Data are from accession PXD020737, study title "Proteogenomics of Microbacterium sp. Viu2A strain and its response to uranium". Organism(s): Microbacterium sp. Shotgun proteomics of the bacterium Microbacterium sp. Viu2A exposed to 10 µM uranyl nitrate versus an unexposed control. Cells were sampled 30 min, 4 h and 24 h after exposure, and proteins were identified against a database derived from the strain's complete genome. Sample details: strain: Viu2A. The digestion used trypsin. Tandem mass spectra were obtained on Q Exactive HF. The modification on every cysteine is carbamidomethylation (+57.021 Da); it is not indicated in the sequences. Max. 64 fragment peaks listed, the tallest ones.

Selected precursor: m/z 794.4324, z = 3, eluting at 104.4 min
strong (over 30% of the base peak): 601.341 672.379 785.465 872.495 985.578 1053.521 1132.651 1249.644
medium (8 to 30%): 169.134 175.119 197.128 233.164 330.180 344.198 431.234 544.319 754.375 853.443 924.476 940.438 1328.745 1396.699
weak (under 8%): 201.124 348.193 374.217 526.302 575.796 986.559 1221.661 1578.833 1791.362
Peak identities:
m/z 175.119: y_1+ +R
m/z 374.217: y_3+ +AQ
m/z 431.234: y_4+ +G
m/z 544.319: y_5+ +L
m/z 601.341: y_6+ +G
m/z 672.379: y_7+ +A
m/z 785.465: y_8+ +I
m/z 872.495: y_9+ +S
m/z 985.578: y_10+ +I
m/z 1132.651: y_11+ +F
m/z 754.375: b_6+
m/z 853.443: b_7+ +V
m/z 924.476: b_8+ +A
m/z 1053.521: b_9+ +E
m/z 575.796: b_10++ +P
m/z 1249.644: b_11+ +V
m/z 1396.699: b_12+ +F
m/z 1578.833: b_14-H2O+
m/z 169.134: internal PV-CO
m/z 197.128: internal PV
m/z 201.124: internal IS
m/z 330.180: internal FIS-H2O
m/z 344.198: internal PVF
m/z 348.193: internal FIS
Plausible peptides:
- IPREEEVAEPVFISIAGLGAQR: 0.99
Formula: C106H173N29O33
Intensity explained: 94%
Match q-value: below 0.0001
Protein match: Fe-S cluster assembly protein SufD (sufD, A0AAJ6AR92)
Location: 130-151
Residues the ladder does not order: I1-E6, A20-Q21